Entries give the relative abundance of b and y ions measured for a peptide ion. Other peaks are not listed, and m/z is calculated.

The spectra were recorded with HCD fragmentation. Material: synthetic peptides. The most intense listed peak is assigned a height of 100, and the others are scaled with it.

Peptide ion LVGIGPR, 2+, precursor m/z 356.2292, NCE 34
175.119, 62 = y1; 213.160, 49 = b2; 272.172, 2 = y2; 329.193, 3 = y3; 499.299, 100 = y5; 598.367, 44 = y6

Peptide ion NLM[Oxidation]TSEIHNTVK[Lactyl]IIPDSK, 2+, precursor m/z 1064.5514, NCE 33
147.113, 5 = y1; 228.134, 7 = b2; 234.145, 48 = y2; 349.172, 7 = y3; 375.170, 5 = b3; 446.225, 100 = y4; 559.309, 27 = y5; 728.859, 6 = b12^2
872.509, 4 = y7; 1157.526, 6 = b10; 1256.594, 10 = b11; 1323.727, 6 = y11; 1456.710, 12 = b12; 1569.794, 9 = b13; 1682.878, 6 = b14

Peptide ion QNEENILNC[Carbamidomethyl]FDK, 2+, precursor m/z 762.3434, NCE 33
147.113, 39 = y1; 243.109, 19 = b2; 262.140, 34 = y2; 372.151, 6 = b3; 409.208, 26 = y3; 569.239, 51 = y4; 683.282, 86 = y5; 796.366, 100 = y6
909.450, 33 = y7; 1023.493, 39 = y8; 1152.535, 26 = y9; 1281.578, 57 = y10

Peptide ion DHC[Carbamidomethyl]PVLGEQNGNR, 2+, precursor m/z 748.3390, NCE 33
175.119, 7 = y1; 253.093, 70 = b2; 289.162, 4 = y2; 346.183, 4 = y3; 413.124, 53 = b3; 588.285, 4 = y5; 609.245, 4 = b5; 622.296, 5 = y11^2
717.327, 4 = y6; 774.349, 19 = y7; 887.433, 17 = y8; 986.501, 4 = y9; 1083.554, 100 = y10; 1243.585, 28 = y11

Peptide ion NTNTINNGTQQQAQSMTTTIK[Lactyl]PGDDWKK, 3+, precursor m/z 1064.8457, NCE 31
147.113, 6 = y1; 216.098, 27 = b2; 275.208, 1 = y2; 330.141, 7 = b3; 423.211, 8 = y7^2; 431.188, 29 = b4; 461.287, 5 = y3; 523.269, 9 = y8^2
544.273, 5 = b5; 576.314, 3 = y4; 579.811, 1 = y9^2; 658.315, 4 = b6; 680.859, 3 = y11^2; 691.341, 1 = y5; 731.383, 2 = y12^2; 748.362, 5 = y6
796.903, 1 = y13^2; 840.419, 6 = y14^2; 845.415, 100 = y7; 904.448, 1 = y15^2; 930.428, 2 = b9; 1045.531, 24 = y8; 1068.026, 1 = y18^2; 1158.615, 12 = y9
1211.089, 6 = y21^2; 1223.087, 2 = b22^2; 1309.112, 1 = b24^2; 1314.603, 1 = b12; 1325.132, 15 = y23^2; 1360.711, 2 = y11; 1381.674, 4 = y24^2; 1432.198, 1 = y25^2
1461.758, 2 = y12; 1592.799, 1 = y13; 1679.831, 4 = y14; 1807.890, 3 = y15; 1878.927, 2 = y16

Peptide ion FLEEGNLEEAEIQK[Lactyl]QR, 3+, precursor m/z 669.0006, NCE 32
175.119, 33 = y1; 252.150, 6 = y3^2; 261.160, 25 = b2; 303.178, 41 = y2; 316.180, 5 = y4^2; 372.722, 6 = y5^2; 390.202, 8 = b3; 472.762, 2 = y7^2
503.294, 57 = y3; 519.245, 6 = b4; 576.266, 5 = b5; 631.352, 100 = y4; 658.346, 1 = y10^2; 690.309, 7 = b6; 744.436, 66 = y5; 803.393, 16 = b7
873.479, 48 = y6; 932.436, 6 = b8; 944.516, 22 = y7; 1061.479, 10 = b9; 1073.559, 26 = y8; 1132.516, 6 = b10; 1202.601, 8 = y9; 1261.558, 2 = b11
1315.685, 1 = y10; 1374.642, 1 = b12

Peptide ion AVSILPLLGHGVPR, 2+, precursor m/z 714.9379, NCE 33
171.113, 9 = b2; 175.119, 3 = y1; 258.145, 17 = b3; 272.172, 5 = y2; 368.217, 2 = y7^2; 371.229, 9 = b4; 424.759, 1 = y8^2; 428.262, 4 = y4
473.285, 20 = y9^2; 484.313, 1 = b5; 529.821, 5 = b11^2; 529.827, 5 = y10^2; 565.320, 3 = y5; 581.366, 1 = b6; 622.342, 13 = y6; 629.885, 1 = y12^2
735.426, 7 = y7; 848.510, 4 = y8; 945.563, 100 = y9; 1058.636, 19 = b11; 1058.647, 19 = y10; 1171.731, 3 = y11; 1258.763, 7 = y12

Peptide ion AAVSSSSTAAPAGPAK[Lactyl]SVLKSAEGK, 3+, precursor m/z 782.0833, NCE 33
143.081, 3 = b2; 147.113, 10 = y1; 204.134, 6 = y2; 242.150, 2 = b3; 329.182, 2 = b4; 404.214, 7 = y4; 619.341, 4 = y6; 1001.490, 100 = b12
1058.511, 34 = b13; 1101.584, 4 = y23^2; 1189.679, 7 = y11

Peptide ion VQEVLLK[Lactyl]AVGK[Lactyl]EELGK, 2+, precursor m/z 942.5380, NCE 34
147.113, 10 = y1; 204.134, 23 = y2; 228.134, 71 = b2; 317.218, 20 = y3; 357.177, 100 = b3; 446.261, 19 = y4; 456.245, 24 = b4; 569.329, 14 = b5
575.304, 21 = y5; 682.413, 5 = b6; 775.420, 15 = y6; 832.441, 73 = y7; 882.529, 5 = b7; 931.509, 40 = y8; 953.567, 3 = b8; 1002.547, 68 = y9
1202.663, 53 = y10; 1315.747, 35 = y11; 1428.831, 30 = y12; 1527.899, 7 = y13; 1656.942, 6 = y14